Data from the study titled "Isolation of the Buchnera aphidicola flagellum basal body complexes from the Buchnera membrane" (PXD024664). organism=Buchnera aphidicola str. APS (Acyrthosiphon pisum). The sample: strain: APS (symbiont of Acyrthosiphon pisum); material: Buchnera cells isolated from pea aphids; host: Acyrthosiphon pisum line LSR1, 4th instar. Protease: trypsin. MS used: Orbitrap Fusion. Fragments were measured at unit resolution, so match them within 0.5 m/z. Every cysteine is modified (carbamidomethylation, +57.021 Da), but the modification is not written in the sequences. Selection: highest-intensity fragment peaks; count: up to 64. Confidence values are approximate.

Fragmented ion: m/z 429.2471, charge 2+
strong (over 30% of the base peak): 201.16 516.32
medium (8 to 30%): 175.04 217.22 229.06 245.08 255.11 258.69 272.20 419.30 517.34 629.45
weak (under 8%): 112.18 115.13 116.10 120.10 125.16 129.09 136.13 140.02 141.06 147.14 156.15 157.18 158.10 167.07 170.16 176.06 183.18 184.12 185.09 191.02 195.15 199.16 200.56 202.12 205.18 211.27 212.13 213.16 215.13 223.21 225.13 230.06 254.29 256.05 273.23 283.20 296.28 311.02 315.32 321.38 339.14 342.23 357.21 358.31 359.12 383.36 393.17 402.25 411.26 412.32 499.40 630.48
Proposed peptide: DLIPFPR (moderate, 70%); else DIIPFPR (very low, 30%)
Neutral mass: 856.480 Da
Annotation (first sequence):
m/z 120.10: Imm-F
m/z 158.10: y1-17
m/z 175.04: y1
m/z 201.16: a2
m/z 212.13: b2-17
m/z 229.06: b2
m/z 255.11: y2-17
m/z 258.69: y4^2
m/z 272.20: y2
m/z 402.25: y3-17
m/z 411.26: a4
m/z 419.30: y3
m/z 516.32: y4
m/z 517.34: y4 13C
m/z 629.45: y5
m/z 630.48: y5 13C